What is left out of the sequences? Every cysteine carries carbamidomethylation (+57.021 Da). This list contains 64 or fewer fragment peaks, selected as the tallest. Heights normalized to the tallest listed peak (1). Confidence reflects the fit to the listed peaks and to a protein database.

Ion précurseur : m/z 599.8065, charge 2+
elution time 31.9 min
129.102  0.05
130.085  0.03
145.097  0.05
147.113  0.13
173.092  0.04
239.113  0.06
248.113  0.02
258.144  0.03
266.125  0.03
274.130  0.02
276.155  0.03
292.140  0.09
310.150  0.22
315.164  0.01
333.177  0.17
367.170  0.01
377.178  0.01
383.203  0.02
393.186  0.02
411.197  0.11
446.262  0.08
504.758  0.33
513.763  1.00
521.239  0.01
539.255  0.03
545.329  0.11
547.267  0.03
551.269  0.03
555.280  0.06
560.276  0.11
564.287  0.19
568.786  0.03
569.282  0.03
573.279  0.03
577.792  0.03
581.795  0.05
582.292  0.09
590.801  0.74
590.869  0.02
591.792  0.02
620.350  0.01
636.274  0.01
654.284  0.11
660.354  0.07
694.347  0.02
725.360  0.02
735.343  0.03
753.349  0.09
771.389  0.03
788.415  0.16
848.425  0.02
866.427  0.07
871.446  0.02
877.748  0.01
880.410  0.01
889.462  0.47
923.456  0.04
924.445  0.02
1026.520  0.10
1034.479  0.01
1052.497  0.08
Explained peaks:
- y(1)-H2O, 129.102
- y(1)-NH3, 130.085
- a(2), 145.097
- y(1), 147.113
- b(2), 173.092
- TH internal, 239.113
- y(2)-H2O, 258.144
- y(2), 276.155
- b(3)-H2O, 292.140
- b(3), 310.150
- y(3)-H2O, 315.164
- y(3), 333.177
- HTQ internal, 367.170
- b(7)^2, 377.178
- a(4), 383.203
- b(4)-H2O, 393.186
- b(4), 411.197
- y(4), 446.262
- y(9)-H2O^2, 504.758
- y(9)^2, 513.763
- b(5), 539.255
- y(5), 545.329
- y(10)-H2O^2, 555.280
- y(10)^2, 564.287
- precursor-H2O^2, 590.801
- b(6)-H2O, 636.274
- b(6), 654.284
- y(6), 660.354
- a(7), 725.360
- b(7)-H2O, 735.343
- b(7), 753.349
- y(7)-NH3, 771.389
- y(7), 788.415
- b(8)-H2O, 848.425
- b(8), 866.427
- y(8)-H2O, 871.446
- y(8), 889.462
- b(9), 923.456
- y(9), 1026.520
- b(10)-H2O, 1034.479
- b(10), 1052.497
Candidate: ATHTQDVLGEK, probability 99%
Modified residues: none
Theoretical neutral mass: 1197.5990 Da
Mass error: -0.4 ppm
Share of listed intensity explained: 89%
Backbone bonds with an ion: 10 of 10
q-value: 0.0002
From protein: Small ribosomal subunit protein uS3 (rps3, O60128)
Protein positions: 54-64
Organism: Schizosaccharomyces pombe
Neutral mass: 1197.598 Da
Order not fixed by the main ion series: none

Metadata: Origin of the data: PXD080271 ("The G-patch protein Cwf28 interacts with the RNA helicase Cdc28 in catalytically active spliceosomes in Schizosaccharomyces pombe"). The sample was obtained from Schizosaccharomyces pombe. Conditions of this sample: strain: h- cwf28-TAP::KanMX4; genotype: Cwf28 C-terminally TAP-tagged; material: tandem affinity purification eluate from cells; treatment: bait: Cwf28-TAP; medium: YE + 5S, 32 °C; extract: tandem affinity purification, tryptic digest. Digestion was done with trypsin. Recorded with HCD fragmentation (instrument: LTQ Orbitrap Elite).